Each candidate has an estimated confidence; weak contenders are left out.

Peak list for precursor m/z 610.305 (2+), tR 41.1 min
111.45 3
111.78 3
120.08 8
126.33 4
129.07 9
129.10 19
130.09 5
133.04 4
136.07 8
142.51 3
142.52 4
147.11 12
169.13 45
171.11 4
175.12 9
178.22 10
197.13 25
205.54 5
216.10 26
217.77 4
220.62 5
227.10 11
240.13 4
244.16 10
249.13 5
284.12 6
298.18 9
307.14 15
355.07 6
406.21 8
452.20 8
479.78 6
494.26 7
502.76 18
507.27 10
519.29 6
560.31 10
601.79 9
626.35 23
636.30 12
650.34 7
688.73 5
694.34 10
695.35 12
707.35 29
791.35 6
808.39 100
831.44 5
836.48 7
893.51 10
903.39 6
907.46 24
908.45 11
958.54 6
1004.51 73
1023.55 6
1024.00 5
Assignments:
  808.39 y7
  1004.51 y9
  169.13 int. PV-CO
  707.35 y6
  216.10 b2
  197.13 int. PV
  907.46 y8
  502.76 y9²⁺
  636.30 y5
  507.27 y4
  175.12 y1
  298.18 int. PVT
  601.79 p-NH3²⁺
  120.08 imm. F
Peptide candidates: {"TNPVTAENAFR": "99%"}
Mods: none; Chemical formula: C52H82N16O18; Monoisotopic mass: 1218.5993 Da; Protein: Neurobeachin-like protein 1 (NBEAL1, Q6ZS30); Protein positions: 1511-1521; Neutral mass: 1218.595 Da

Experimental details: The sample analysed here came from Homo sapiens. The sample: material: retinal pigment epithelium, organelle-enriched fraction; clinical group: early AMD (Minnesota Grading System stage 2). The digest was prepared with trypsin. For these measurements the instrument was Orbitrap Fusion Lumos.